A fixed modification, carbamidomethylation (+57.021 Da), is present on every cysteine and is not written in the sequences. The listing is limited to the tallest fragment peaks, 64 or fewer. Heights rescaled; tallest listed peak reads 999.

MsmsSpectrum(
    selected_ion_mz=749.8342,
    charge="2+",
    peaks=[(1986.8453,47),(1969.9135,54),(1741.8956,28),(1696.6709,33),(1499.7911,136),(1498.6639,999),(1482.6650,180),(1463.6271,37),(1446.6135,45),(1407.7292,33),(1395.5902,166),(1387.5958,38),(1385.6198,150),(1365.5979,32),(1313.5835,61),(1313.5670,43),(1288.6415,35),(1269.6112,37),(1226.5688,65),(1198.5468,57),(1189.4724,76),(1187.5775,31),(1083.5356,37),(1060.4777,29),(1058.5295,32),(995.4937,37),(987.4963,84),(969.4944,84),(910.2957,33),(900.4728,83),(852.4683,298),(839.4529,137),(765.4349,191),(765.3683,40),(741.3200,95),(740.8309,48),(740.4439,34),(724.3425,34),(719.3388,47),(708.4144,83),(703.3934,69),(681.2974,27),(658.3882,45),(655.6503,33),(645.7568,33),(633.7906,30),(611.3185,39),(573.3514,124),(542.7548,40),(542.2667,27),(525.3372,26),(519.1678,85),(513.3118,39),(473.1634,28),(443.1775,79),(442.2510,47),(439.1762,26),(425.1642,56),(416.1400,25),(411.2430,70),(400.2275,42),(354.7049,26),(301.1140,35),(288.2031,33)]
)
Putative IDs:
  NADDDEHEWIVR (prob. 0.90)
Mods: none
Calculated mass: 1497.6484 Da
Matched intensity: 34%
Cleavages seen: 5 of 11
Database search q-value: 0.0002
Protein: MORN repeat-containing protein 5 (Morn5, Q9DAI9)
Position in protein: 145-156
Species: Mus musculus
Fragment assignments:
1498.6639,prec+
839.4529,y6+
573.3514,y4+
741.3200,prec-NH3++
1313.5835,y10+
1198.5468,y9+
740.8309,prec-H2O++
1083.5356,y8+
301.1140,b3+
542.2667,y8++
416.1400,b4+

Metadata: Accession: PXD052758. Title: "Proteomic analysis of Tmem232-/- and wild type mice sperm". The specimen is from Mus musculus. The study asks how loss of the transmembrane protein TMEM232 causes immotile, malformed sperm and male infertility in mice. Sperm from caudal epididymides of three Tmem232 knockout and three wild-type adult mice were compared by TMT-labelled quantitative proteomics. Sample conditions: material: sperm from caudal epididymis; time: 8 weeks old; multiplexed genotypes: Tmem232 knockout and wild type. The protein sample was treated with trypsin for digestion. The instrument was timsTOF Pro. The software merged each recognised isotope cluster into one peak at charge 1.